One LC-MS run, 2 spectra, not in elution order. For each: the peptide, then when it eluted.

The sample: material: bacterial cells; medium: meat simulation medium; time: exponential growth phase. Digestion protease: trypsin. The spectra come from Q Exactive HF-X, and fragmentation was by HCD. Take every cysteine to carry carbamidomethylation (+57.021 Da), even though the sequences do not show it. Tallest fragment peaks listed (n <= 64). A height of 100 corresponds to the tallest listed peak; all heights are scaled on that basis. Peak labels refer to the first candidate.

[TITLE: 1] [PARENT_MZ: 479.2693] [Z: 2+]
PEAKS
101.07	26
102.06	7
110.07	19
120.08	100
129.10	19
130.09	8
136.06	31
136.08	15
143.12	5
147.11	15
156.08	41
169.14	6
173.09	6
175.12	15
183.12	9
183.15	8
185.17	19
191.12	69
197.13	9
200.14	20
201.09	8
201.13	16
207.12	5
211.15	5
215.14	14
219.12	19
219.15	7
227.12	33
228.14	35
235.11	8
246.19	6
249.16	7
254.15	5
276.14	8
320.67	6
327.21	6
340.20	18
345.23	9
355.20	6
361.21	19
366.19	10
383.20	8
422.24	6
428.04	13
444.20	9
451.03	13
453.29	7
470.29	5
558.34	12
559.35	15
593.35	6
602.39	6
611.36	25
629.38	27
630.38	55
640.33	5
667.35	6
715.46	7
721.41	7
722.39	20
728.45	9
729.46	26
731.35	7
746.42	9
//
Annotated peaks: [(156.08, "y1"), (227.12, "y2"), (340.20, "y3"), (453.29, "y4"), (611.36, "y6"), (219.12, "b2"), (593.35, "y6-H2O"), (721.41, "y7-H2O"), (722.39, "y7-NH3"), (361.21, "y7-H2O(2+)"), (191.12, "a2"), (101.07, "Q immonium"), (110.07, "H immonium"), (120.08, "F immonium")]
Peptide matches: {"AFQGTLLAH": "99%"}
Retention time: 43.7 min

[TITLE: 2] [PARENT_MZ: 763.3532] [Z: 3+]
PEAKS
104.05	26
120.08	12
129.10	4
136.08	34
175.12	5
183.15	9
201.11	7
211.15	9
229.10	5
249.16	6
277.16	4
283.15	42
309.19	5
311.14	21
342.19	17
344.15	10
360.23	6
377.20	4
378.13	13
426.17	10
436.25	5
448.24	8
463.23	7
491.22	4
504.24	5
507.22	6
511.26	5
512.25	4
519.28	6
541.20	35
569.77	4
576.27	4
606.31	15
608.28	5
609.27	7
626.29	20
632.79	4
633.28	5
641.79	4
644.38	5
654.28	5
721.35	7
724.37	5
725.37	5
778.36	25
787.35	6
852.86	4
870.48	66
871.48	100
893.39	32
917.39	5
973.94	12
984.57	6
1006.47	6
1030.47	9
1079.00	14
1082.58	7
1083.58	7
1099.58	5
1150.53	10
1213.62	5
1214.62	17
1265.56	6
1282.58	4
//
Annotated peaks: [(175.12, "y1"), (377.20, "y3"), (448.24, "y4"), (519.28, "y5"), (606.31, "y6"), (721.35, "y7"), (778.36, "y8"), (893.39, "y9"), (1006.47, "y10"), (1150.53, "y12"), (1265.56, "y13"), (633.28, "y13(2+)"), (787.35, "y16(2+)"), (852.86, "y17(2+)"), (917.39, "y18(2+)"), (973.94, "y19(2+)"), (1030.47, "y20(2+)"), (1079.00, "y21(2+)"), (229.10, "b2"), (342.19, "b3"), (512.25, "b9(2+)"), (569.77, "b10(2+)"), (1282.58, "b12"), (641.79, "b12(2+)"), (632.79, "b12-H2O(2+)"), (201.11, "a2"), (104.05, "M immonium")]
Peptide matches: {"MPLIEMHGNN[+0.9840]GSIDGDSAAAMR": "98%"}
Retention time: 47.8 min